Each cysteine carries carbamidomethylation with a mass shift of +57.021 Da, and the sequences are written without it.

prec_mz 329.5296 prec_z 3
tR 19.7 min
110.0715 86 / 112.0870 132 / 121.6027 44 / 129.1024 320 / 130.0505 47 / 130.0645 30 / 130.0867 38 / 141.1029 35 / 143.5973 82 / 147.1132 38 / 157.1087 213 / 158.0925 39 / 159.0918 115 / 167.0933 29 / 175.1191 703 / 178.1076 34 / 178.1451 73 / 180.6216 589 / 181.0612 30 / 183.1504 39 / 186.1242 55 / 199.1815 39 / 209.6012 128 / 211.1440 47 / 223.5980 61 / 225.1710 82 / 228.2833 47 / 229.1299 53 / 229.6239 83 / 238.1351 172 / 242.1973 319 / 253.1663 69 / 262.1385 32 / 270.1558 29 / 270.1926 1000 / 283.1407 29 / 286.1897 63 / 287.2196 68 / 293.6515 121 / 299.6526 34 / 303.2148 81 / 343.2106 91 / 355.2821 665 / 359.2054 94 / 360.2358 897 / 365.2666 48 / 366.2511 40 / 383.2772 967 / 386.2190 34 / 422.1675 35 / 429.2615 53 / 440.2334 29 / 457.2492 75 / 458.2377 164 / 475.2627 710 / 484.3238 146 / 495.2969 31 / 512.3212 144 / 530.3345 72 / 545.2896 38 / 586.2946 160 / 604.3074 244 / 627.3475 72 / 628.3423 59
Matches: {"RLIEN[Deamidated]GKR": "high, 99%"}
Modifications: deamidation on N5 | Theoretical neutral mass: 985.5669 Da | Error: +0.1 ppm | Share of listed intensity explained: 80% | Backbone bonds with an ion: 6 of 7 | Residues the ladder does not order: R1-L2
Annotated peaks:
m/z 112.0870: immonium R-NH3
m/z 143.5973: y2-NH3++
m/z 157.1087: y1-H2O
m/z 158.0925: y1-NH3
m/z 175.1191: y1
m/z 180.6216: y3++
m/z 186.1242: internal GK
m/z 229.6239: y4-NH3++
m/z 238.1351: y4++
m/z 242.1973: a2
m/z 253.1663: b2-NH3
m/z 270.1926: b2
m/z 286.1897: y2-NH3
m/z 293.6515: y5-H2O++
m/z 303.2148: y2
m/z 343.2106: y3-NH3
m/z 355.2821: a3
m/z 360.2358: y3
m/z 365.2666: b3-H2O
m/z 366.2511: b3-NH3
m/z 383.2772: b3
m/z 457.2492: y4-H2O
m/z 458.2377: y4-NH3
m/z 475.2627: y4
m/z 484.3238: a4
m/z 495.2969: b4-NH3
m/z 512.3212: b4
m/z 586.2946: y5-H2O
m/z 604.3074: y5
m/z 627.3475: b5

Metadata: Species of origin: Bombyx mori. Sample details: material: whole animal; time: egg, freshly laid (white); stage: egg. Proteins were proteolysed with trypsin. Mass spectrometer: Orbitrap Exploris 480. Fragmentation method: HCD.